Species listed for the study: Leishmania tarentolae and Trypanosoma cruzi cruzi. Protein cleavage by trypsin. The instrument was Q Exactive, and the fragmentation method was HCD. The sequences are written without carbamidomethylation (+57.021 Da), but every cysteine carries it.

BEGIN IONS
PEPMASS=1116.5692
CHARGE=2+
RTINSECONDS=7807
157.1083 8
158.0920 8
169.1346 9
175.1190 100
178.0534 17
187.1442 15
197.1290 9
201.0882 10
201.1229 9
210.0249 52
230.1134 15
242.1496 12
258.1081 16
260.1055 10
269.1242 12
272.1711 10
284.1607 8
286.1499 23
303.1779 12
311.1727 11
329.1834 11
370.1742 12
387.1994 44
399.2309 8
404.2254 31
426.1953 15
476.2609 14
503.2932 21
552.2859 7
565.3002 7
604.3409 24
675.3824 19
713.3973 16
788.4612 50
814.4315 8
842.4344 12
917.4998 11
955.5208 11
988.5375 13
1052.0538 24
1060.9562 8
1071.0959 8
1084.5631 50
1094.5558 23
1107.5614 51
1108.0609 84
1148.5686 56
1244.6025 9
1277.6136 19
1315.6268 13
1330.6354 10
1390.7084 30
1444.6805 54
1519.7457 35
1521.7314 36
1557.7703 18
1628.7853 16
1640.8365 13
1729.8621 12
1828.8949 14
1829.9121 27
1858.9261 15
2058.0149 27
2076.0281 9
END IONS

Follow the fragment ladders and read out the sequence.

The precursor's neutral mass is 2231.124 Da, given m/z 1116.5692 and charge 2+.

Reading from the C-terminal end, the y series starts at water plus a proton (19.018):
y1 175.1190: +156.1012 = R
y2 303.1779: +128.0589 = Q
y3 404.2254: +101.0475 = T
y4 503.2932: +99.0678 = V
y5 604.3409: +101.0477 = T
y6 675.3824: +71.0415 = A
y7 788.4612: +113.0788 = L/I
y8 917.4998: +129.0386 = E
y9 988.5375: +71.0377 = A
y10 1148.5686: +160.0311 = C(+57.02)
y11 1277.6136: +129.0450 = E
y12 1390.7084: +113.0948 = L/I
y13 1519.7457: +129.0373 = E
Taking the last y ion from MH+ leaves 712.39 = an open gap

Reading from the N-terminal end, the b series starts at a proton (1.007):
b2 201.0882: +200.0809 = perhaps A + E (order unknown)
b3 258.1081: +57.0199 = G
b ion 713.3973: +455.2892 = an open gap
b ion 842.4344: +129.0371 = E
b ion 955.5208: +113.0864 = L/I
b ion 1084.5631: +129.0423 = E
b ion 1244.6025: +160.0394 = C(+57.02)
b ion 1315.6268: +71.0243 = A
b ion 1444.6805: +129.0537 = E
b ion 1557.7703: +113.0898 = L/I
b ion 1729.8621: +172.0918 = perhaps A + T (order unknown)

Putting the steps together: [200.0809]G[455.2892]ELECAELATVTQR. This is not a full sequence. I and L are not distinguished.

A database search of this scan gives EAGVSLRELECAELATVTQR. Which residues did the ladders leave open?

EA weighs 200.080, for the gap of 200.0809.
VSLR weighs 455.286, for the gap of 455.2892.
Peptide mass: 2231.122 Da (calculated).

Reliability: confident
Annotation:
  157.1083 y1-H2O
  158.0920 y1-NH3
  175.1190 y1
  201.0882 b2
  201.1229 internal SL
  230.1134 a3
  258.1081 b3
  286.1499 y2-NH3
  303.1779 y2
  311.1727 internal VTQ-H2O
  329.1834 internal VTQ
  387.1994 y3-NH3
  404.2254 y3
  426.1953 b5-H2O
  503.2932 y4
  604.3409 y5
  675.3824 y6
  713.3973 b7
  788.4612 y7
  842.4344 b8
  917.4998 y8
  955.5208 b9
  988.5375 y9
  1052.0538 y19^2
  1084.5631 b10
  1107.5614 prec-H2O^2
  1108.0609 prec-NH3^2
  1148.5686 y10
  1244.6025 b11
  1277.6136 y11
  1315.6268 b12
  1390.7084 y12
  1444.6805 b13
  1519.7457 y13
  1557.7703 b14
  1628.7853 b15
  1729.8621 b16
  1828.8949 b17
  1829.9121 b17+i
  1858.9261 y16-NH3
  2058.0149 b19